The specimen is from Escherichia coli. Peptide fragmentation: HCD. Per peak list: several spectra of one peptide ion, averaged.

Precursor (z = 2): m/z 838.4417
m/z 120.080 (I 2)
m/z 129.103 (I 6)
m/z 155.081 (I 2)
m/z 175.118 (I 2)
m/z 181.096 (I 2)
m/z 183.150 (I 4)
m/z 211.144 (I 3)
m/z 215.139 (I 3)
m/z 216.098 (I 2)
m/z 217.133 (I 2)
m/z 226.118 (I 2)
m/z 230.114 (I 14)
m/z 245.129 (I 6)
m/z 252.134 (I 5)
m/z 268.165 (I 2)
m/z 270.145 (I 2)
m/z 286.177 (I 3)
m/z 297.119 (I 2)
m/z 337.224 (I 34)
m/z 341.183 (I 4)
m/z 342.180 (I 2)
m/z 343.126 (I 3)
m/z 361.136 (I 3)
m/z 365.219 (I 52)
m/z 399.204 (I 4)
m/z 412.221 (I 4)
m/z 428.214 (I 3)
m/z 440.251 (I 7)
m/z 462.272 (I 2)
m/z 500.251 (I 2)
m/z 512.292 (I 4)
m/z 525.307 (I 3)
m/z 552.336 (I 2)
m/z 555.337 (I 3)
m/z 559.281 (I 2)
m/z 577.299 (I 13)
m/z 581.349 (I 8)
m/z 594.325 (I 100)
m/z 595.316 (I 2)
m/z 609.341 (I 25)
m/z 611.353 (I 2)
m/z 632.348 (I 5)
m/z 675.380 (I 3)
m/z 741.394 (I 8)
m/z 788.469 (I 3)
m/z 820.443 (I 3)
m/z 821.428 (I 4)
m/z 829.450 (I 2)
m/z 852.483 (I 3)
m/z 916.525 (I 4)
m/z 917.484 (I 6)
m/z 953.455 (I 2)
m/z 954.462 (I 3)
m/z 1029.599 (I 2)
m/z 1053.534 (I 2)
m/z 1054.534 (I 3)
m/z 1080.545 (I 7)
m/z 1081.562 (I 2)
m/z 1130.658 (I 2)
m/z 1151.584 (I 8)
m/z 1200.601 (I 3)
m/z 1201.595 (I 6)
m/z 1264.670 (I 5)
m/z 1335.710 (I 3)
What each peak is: 175.118 -> y1 | 632.348 -> y6 | 917.484 -> y9 | 1080.545 -> y10 | 1151.584 -> y11 | 1264.670 -> y12 | 1335.710 -> y13 | 270.145 -> b3 | 341.183 -> b4 | 412.221 -> b5 | 525.307 -> b6 | 181.096 -> b2-18 | 252.134 -> b3-18 | 741.394 -> b8-18 | 829.450 -> prec-18^2+ | 1081.562 -> y10 13C
Hits:
* PTAAALAYGLDKGTGNR [90%]
Formula: C72H118N22O24
Theoretical neutral mass: 1674.8689 Da
Matched intensity: 15%
Backbone bonds with an ion: 8 of 16
Protein: Chaperone protein DnaK (dnaK, P0A6Y8)
Protein's organism: Escherichia coli
Order not shown by the fragments: P1-A3, G9-D11, K12-N16